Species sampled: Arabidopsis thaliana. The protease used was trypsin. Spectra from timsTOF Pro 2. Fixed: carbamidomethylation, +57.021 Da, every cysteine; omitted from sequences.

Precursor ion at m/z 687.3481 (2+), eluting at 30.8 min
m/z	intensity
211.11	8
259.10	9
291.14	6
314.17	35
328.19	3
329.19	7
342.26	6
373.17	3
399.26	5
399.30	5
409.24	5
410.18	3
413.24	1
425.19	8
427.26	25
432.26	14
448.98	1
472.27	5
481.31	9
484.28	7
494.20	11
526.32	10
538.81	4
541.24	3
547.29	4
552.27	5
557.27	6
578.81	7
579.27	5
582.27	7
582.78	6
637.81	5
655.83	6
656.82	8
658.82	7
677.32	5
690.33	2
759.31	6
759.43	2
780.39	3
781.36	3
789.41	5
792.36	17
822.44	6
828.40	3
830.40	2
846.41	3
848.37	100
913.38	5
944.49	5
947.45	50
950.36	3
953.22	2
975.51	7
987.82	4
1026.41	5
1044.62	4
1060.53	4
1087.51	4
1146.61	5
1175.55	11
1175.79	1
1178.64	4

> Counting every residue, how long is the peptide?
Residue count: 13.

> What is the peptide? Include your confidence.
{"VVDIVGN[+0.9840]EDAVSR": "95%"}

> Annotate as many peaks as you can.
314.17 → b3
373.17 → int DAVS
399.26 → a4
427.26 → b4
432.26 → y4
526.32 → b5
547.29 → y5
579.27 → y11-H2O++
637.81 → y12++
848.37 → y8
947.45 → y9
1060.53 → y10
1175.55 → y11

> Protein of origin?
Replication factor C subunit 2 (RFC2, Q9CAM7), residues 26 to 38.